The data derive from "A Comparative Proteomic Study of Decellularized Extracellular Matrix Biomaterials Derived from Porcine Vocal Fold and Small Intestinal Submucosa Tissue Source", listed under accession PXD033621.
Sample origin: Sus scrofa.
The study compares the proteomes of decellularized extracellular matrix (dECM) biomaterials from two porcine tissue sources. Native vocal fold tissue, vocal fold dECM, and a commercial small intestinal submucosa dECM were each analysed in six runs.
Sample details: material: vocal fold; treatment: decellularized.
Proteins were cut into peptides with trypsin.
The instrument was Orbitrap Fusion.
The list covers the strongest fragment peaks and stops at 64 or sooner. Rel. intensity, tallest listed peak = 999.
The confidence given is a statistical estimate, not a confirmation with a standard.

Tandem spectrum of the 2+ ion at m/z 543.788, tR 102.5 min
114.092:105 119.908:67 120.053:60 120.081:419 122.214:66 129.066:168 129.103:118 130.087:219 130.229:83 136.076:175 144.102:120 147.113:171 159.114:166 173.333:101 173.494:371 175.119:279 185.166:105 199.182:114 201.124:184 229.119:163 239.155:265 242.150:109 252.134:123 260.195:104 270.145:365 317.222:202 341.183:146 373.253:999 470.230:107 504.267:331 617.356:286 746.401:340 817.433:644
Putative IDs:
1. [Formyl]-LQAEASQRR (prob. 85%)
Modified residues: formylation on the N-terminus
Calculated monoisotopic mass: 1085.5578 Da
Explained intensity: 34%
Backbone bonds with an ion: 4 of 8
Measured neutral mass: 1085.561 Da
Stretches of unproven order: L1-Q2, A5-R8
Assigned peaks: 114.092 = a1 | 175.119 = y1 | 242.150 = a2 | 252.134 = b2-H2O | 270.145 = b2 | 341.183 = b3 | 470.230 = b4 | 617.356 = y5 | 746.401 = y6 | 817.433 = y7